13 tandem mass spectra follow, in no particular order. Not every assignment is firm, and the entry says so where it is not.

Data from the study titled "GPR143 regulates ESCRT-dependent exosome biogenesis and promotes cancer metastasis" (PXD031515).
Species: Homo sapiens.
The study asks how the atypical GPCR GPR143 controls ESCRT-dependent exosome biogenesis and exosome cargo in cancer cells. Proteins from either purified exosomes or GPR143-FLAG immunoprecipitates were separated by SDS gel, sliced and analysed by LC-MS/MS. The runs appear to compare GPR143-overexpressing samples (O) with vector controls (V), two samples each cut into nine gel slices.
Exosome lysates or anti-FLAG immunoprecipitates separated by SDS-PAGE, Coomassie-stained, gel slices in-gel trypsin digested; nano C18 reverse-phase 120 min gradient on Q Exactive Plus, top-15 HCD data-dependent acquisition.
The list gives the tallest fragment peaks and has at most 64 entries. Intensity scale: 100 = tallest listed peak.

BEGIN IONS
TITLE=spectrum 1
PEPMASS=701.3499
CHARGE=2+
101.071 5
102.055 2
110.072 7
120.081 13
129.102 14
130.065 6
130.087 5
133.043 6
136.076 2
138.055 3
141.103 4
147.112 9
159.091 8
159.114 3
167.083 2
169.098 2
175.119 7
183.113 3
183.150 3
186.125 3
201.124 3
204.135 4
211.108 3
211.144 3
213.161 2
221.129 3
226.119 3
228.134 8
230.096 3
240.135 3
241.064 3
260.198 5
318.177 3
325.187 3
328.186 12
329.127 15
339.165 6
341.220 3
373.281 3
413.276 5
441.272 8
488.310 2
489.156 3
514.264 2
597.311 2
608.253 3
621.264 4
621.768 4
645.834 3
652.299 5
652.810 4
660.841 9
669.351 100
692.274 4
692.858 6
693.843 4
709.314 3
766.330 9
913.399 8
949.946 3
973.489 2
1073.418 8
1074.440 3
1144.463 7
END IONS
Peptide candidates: no confident match

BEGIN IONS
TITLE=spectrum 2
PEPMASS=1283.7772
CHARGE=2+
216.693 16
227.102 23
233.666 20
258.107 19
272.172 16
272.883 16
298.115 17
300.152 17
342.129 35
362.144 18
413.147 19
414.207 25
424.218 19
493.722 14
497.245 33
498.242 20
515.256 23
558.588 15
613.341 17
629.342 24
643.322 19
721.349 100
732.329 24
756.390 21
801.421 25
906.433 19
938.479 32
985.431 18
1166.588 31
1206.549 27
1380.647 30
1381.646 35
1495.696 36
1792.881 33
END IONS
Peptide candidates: no peptide assigned

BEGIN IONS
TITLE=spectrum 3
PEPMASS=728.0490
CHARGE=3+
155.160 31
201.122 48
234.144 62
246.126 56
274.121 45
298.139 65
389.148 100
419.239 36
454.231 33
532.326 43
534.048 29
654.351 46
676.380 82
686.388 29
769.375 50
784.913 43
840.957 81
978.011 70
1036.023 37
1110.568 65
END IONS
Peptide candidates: unassigned

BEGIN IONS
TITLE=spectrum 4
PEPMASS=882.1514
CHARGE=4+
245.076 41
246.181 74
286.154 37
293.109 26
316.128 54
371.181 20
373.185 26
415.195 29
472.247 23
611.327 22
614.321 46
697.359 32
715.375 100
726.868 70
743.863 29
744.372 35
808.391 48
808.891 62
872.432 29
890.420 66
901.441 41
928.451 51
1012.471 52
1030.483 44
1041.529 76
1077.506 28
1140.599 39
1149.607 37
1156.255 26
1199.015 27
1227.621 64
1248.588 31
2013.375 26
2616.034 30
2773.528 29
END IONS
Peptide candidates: none found

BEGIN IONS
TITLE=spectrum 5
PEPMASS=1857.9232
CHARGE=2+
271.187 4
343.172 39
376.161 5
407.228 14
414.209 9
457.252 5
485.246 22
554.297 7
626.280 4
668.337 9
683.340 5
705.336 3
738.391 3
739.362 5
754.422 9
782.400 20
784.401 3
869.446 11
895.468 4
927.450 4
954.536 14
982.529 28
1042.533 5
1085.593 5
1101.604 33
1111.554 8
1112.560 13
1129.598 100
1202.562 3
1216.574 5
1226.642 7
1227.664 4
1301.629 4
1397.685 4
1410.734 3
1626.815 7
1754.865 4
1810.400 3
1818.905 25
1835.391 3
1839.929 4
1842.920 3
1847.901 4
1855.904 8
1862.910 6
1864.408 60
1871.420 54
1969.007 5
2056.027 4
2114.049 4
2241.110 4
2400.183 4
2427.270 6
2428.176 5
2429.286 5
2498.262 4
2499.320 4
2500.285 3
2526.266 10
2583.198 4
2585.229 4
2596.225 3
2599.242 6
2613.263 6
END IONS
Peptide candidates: no peptide assigned

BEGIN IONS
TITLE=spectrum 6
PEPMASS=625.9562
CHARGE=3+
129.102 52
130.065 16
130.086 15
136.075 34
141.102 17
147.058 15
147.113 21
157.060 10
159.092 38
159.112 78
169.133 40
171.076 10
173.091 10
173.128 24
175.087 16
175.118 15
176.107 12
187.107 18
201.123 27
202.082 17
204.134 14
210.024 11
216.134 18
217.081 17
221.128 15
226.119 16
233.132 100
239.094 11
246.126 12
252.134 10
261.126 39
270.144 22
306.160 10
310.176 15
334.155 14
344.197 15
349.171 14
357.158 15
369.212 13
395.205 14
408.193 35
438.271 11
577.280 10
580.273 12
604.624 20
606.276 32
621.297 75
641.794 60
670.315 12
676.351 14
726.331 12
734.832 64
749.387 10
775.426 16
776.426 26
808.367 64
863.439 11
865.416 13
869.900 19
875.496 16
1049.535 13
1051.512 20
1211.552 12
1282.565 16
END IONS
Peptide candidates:
1) M[Oxidation]LFWAC[Carbamidomethyl]STNKPEGYR, probability 99%
Peak identities: Y immonium at 136.075, W immonium at 159.092, y1 at 175.118, a2 at 233.132, b2 at 261.126, FW-CO internal at 306.160, FW internal at 334.155, b3-CH4SO at 344.197, y3 at 395.205, b3 at 408.193, p-CH4SO 3+ at 604.624, y10 2+ at 606.276, y5 at 621.297, y11 2+ at 641.794, y12 2+ at 734.832, y6 at 749.387, y13 2+ at 808.367, y7 at 863.439, y9 at 1051.512, y10 at 1211.552

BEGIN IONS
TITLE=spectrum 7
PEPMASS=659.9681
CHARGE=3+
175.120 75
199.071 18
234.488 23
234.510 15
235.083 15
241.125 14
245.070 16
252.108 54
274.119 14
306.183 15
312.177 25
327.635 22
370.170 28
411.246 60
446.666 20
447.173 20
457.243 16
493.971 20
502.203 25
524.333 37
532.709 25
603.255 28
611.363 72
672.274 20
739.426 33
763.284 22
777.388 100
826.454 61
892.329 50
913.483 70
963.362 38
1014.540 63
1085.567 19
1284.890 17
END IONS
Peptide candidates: unassigned

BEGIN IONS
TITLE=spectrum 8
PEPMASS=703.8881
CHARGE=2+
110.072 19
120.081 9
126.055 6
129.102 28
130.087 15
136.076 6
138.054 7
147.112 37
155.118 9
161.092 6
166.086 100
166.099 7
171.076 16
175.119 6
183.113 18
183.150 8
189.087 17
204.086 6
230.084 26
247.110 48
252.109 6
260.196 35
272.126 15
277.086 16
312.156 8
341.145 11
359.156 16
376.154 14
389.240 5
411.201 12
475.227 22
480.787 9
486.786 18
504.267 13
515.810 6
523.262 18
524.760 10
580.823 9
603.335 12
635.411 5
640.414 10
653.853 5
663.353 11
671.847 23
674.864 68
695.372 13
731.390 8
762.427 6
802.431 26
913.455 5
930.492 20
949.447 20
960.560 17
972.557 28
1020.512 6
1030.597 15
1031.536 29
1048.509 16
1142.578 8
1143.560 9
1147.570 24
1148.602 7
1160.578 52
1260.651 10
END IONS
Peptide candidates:
1) VM[Oxidation]EKTKWLDIK, probability 99%
Peak identities: y1-H2O at 129.102, y1-NH3 at 130.087, y1 at 147.112, b2-CH4SO at 183.113, b2 at 247.110, y2 at 260.196, b3-CH4SO at 312.156, b3 at 376.154, y9 2+ at 580.823, p-NH3 2+ at 695.372, b9 at 1147.570, b10 at 1260.651

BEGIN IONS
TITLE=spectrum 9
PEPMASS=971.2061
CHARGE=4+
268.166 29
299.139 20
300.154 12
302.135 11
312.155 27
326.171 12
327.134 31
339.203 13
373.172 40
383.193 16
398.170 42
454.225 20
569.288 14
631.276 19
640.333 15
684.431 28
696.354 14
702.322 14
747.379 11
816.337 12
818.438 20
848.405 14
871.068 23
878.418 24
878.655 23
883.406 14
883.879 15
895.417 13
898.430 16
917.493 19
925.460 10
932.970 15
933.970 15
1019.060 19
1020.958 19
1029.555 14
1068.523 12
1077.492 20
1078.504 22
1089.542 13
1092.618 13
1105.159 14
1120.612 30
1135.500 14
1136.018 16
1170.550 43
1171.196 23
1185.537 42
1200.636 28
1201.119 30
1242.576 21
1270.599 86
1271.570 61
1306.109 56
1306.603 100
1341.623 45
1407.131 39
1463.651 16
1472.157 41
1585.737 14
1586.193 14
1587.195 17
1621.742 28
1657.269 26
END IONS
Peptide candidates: not identified

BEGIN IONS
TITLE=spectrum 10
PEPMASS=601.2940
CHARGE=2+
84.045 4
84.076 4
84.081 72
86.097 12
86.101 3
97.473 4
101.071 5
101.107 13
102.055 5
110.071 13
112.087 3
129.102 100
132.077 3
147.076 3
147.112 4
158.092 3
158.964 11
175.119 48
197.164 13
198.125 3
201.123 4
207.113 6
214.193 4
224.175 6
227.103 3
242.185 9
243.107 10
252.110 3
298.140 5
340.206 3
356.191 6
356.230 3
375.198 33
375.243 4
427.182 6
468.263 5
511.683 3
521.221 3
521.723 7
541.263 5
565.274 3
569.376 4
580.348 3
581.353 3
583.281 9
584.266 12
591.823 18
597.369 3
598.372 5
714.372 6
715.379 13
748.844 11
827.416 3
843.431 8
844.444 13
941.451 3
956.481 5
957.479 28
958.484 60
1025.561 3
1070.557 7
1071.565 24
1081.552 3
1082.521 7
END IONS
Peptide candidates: no peptide assigned

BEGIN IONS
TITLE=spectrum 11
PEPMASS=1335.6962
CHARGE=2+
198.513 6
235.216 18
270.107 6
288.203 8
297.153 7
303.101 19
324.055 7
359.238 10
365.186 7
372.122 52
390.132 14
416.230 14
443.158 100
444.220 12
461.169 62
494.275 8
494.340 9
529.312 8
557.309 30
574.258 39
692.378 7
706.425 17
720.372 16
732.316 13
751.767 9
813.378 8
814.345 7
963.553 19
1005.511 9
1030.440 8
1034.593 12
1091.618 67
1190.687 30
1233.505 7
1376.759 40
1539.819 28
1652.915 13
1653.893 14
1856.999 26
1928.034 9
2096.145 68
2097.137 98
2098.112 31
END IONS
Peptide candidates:
1) [Acetyl]-MESALPAAGFLYWVGAGTVAYLALR with an M+1 precursor, probability 99%
Peak identities: y2 at 288.203, PAAG internal at 297.153, b2 at 303.101, y3 at 359.238, b3-H2O at 372.122, b3 at 390.132, b4-H2O at 443.158, PAAGF internal at 444.220, b4 at 461.169, PAAGFL internal at 557.309, b5 at 574.258, y6 at 706.425, b8 at 813.378, y9 at 963.553, y10 at 1034.593, y11 at 1091.618, y12 at 1190.687, y13 at 1376.759, y14 at 1539.819, y15 at 1652.915, y15 13C at 1653.893, y17 at 1856.999, y18 at 1928.034, y20 at 2096.145, y20 13C at 2097.137, y20 13C2 at 2098.112

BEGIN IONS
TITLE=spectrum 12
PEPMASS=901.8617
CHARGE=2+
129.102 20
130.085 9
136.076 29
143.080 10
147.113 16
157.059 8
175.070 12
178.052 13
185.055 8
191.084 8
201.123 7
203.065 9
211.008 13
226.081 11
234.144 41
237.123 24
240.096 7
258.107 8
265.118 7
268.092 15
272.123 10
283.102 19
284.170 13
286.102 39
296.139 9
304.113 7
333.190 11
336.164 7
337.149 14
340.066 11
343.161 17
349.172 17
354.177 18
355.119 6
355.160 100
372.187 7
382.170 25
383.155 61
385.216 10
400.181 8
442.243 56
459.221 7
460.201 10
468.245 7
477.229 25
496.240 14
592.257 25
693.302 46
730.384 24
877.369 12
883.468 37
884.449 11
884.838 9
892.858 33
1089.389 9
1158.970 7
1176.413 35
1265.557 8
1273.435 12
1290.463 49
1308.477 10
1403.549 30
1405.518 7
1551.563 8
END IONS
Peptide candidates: no reliable match

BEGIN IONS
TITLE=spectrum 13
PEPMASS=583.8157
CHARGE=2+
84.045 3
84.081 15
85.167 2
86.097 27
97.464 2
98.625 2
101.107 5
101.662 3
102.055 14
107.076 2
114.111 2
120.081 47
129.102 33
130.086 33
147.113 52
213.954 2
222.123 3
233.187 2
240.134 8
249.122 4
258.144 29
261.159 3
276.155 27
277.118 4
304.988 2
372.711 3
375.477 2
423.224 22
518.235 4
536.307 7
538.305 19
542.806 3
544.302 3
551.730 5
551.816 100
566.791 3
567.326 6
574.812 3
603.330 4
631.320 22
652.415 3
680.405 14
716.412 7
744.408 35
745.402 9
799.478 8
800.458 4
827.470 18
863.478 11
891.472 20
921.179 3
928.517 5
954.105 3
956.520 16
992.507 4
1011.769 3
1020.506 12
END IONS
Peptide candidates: no confident match